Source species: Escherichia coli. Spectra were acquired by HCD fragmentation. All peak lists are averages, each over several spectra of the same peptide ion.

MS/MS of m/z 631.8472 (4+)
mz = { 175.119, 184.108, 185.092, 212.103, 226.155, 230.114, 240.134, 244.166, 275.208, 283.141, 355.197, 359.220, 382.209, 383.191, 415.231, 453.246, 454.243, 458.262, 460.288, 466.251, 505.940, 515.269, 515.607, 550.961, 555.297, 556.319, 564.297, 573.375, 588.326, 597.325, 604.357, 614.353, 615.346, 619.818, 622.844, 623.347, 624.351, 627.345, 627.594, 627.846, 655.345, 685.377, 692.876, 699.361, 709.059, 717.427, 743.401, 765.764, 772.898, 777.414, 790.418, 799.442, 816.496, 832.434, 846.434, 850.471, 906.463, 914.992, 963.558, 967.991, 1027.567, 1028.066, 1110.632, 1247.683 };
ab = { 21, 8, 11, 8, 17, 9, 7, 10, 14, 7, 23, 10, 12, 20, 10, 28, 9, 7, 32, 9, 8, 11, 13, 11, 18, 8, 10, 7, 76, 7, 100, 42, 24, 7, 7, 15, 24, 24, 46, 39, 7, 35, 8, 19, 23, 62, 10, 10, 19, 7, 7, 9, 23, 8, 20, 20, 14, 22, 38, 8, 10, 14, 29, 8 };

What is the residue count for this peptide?
Length: 23 residues.

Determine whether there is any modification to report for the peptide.
No, there is none to report.

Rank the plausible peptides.
QTAVAPKETITHHFFVSGIGQKK
Reliability: 99%

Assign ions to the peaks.
212.103  b2-H2O
226.155  internal PK
230.114  b2
275.208  y2
283.141  b3-H2O
355.197  internal PKE
359.220  y7 2+
382.209  b4-H2O
383.191  b4-NH3
453.246  b5-H2O
454.243  b5-H2O isotope
460.288  y4
573.375  y5
615.346  y11-H2O 2+
624.351  y11 2+
627.345  prec-H2O 4+
627.594  prec-NH3 4+
627.846  prec-NH3 4+ isotope
685.377  y18 3+
692.876  y12 2+
699.361  b13-NH3 2+
709.059  y19 3+
717.427  y7
743.401  y13 2+
765.764  y21 3+
772.898  b14-NH3 2+
799.442  y22 3+
816.496  y8
846.434  b15-NH3 2+
850.471  y15 2+
914.992  y16 2+
963.558  y9
967.991  b18-NH3 2+
1027.567  y18 2+
1028.066  y18 2+ isotope
1110.632  y10
1247.683  y11

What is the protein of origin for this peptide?
Prophage lipoprotein Bor homolog (borD, P77330), residues 28 to 50.

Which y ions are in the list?
y2, y4, y5, y7, y8, y9, y10, y11, y12, y13, y15, y16, y18, y19, y21 and y22.

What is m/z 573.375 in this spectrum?
Peak at m/z 573.375, assigned y5: the last 5 residues (IGQKK), charge 1+.

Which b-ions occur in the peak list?
b2.